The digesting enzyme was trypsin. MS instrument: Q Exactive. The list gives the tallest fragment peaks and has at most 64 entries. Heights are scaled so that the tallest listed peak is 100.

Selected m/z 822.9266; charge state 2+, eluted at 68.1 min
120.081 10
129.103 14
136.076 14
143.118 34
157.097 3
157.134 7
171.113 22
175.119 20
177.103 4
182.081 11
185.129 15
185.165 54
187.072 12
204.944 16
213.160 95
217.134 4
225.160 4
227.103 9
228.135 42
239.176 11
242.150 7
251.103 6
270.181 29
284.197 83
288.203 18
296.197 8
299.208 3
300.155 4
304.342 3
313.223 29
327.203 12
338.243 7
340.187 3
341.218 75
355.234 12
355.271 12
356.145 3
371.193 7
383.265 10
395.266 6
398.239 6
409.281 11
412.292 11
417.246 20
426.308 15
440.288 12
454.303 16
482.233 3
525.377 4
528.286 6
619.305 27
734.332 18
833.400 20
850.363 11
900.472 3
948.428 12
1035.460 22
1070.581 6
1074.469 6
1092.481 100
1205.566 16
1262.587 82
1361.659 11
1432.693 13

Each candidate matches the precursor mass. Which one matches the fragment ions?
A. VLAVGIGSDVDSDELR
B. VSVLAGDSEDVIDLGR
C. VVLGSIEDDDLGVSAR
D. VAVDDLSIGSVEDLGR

A, sequence VLAVGIGSDVDSDELR. Tally of matched b and y ions: 17 for A, 1 for B, 1 for C and 3 for D.

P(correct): 0.99
Ions assigned: y1 (175.119) | y2 (288.203) | y3 (417.246) | y5 (619.305) | y6 (734.332) | y7 (833.400) | y8 (948.428) | y9 (1035.460) | y10 (1092.481) | y11 (1205.566) | y12 (1262.587) | y13 (1361.659) | y14 (1432.693) | b2 (213.160) | b3 (284.197) | b4 (383.265) | b5 (440.288) | y10-18 (1074.469) | a2 (185.165) | a4 (355.271) | a5 (412.292) | internal-VG-28 (129.103) | internal-AV-28 (143.118) | internal-VG (157.097) | internal-LA-28 (157.134) | internal-AV (171.113) | internal-LA (185.129) | internal-AVG (228.135) | internal-VGI (270.181) | internal-VGIG (327.203) | internal-LAVG (341.218)